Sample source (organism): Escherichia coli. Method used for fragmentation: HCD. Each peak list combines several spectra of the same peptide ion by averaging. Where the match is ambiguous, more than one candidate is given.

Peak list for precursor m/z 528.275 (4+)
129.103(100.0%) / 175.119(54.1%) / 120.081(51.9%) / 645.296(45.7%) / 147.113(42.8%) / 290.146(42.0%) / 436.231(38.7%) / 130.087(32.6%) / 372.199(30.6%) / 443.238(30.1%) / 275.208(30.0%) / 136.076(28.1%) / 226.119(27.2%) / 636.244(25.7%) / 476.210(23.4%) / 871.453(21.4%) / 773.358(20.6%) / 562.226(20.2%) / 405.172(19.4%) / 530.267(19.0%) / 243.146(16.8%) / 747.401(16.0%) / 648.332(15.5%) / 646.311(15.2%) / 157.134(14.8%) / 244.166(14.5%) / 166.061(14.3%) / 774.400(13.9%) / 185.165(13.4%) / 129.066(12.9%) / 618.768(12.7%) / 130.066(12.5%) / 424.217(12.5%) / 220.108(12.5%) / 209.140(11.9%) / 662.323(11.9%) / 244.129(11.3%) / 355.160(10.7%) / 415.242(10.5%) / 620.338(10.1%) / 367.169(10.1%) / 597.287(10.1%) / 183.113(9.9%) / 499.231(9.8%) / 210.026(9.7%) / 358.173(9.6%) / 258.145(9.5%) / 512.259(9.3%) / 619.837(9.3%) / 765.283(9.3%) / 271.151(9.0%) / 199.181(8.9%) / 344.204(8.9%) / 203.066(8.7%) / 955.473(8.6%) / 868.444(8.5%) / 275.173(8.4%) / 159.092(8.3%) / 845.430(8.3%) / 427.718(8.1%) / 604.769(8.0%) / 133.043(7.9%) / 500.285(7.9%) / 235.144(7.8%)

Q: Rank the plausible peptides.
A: RNTASDQVTQHVHFVDKK (high, 99%)

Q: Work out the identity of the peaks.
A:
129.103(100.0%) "y1-H2O" / 175.119(54.1%) "unknown" / 120.081(51.9%) "imm(F)" / 645.296(45.7%) "b6" / 147.113(42.8%) "y1" / 290.146(42.0%) "unknown" / 436.231(38.7%) "unknown" / 130.087(32.6%) "y1-NH3" / 372.199(30.6%) "b3" / 443.238(30.1%) "b4" / 275.208(30.0%) "y2" / 136.076(28.1%) "unknown" / 226.119(27.2%) "unknown" / 636.244(25.7%) "unknown" / 476.210(23.4%) "unknown" / 871.453(21.4%) "unknown" / 773.358(20.6%) "b7" / 562.226(20.2%) "unknown" / 405.172(19.4%) "unknown" / 530.267(19.0%) "b5" / 243.146(16.8%) "unknown" / 747.401(16.0%) "unknown" / 648.332(15.5%) "unknown" / 646.311(15.2%) "unknown" / 157.134(14.8%) "unknown" / 244.166(14.5%) "unknown" / 166.061(14.3%) "unknown" / 774.400(13.9%) "unknown" / 185.165(13.4%) "unknown" / 129.066(12.9%) "unknown" / 618.768(12.7%) "unknown" / 130.066(12.5%) "unknown" / 424.217(12.5%) "unknown" / 220.108(12.5%) "unknown" / 209.140(11.9%) "unknown" / 662.323(11.9%) "unknown" / 244.129(11.3%) "unknown" / 355.160(10.7%) "unknown" / 415.242(10.5%) "a4" / 620.338(10.1%) "y10++ isotope" / 367.169(10.1%) "TQH internal" / 597.287(10.1%) "unknown" / 183.113(9.9%) "unknown" / 499.231(9.8%) "HFVD internal" / 210.026(9.7%) "unknown" / 358.173(9.6%) "unknown" / 258.145(9.5%) "unknown" / 512.259(9.3%) "b5-H2O" / 619.837(9.3%) "y10++" / 765.283(9.3%) "unknown" / 271.151(9.0%) "b2" / 199.181(8.9%) "unknown" / 344.204(8.9%) "a3" / 203.066(8.7%) "unknown" / 955.473(8.6%) "unknown" / 868.444(8.5%) "unknown" / 275.173(8.4%) "unknown" / 159.092(8.3%) "unknown" / 845.430(8.3%) "unknown" / 427.718(8.1%) "unknown" / 604.769(8.0%) "unknown" / 133.043(7.9%) "unknown" / 500.285(7.9%) "unknown" / 235.144(7.8%) "unknown"

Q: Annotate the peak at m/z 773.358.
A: m/z 773.358 is b7: the first 7 residues (RNTASDQ), charge 1+.

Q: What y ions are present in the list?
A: y1, y2 and y10.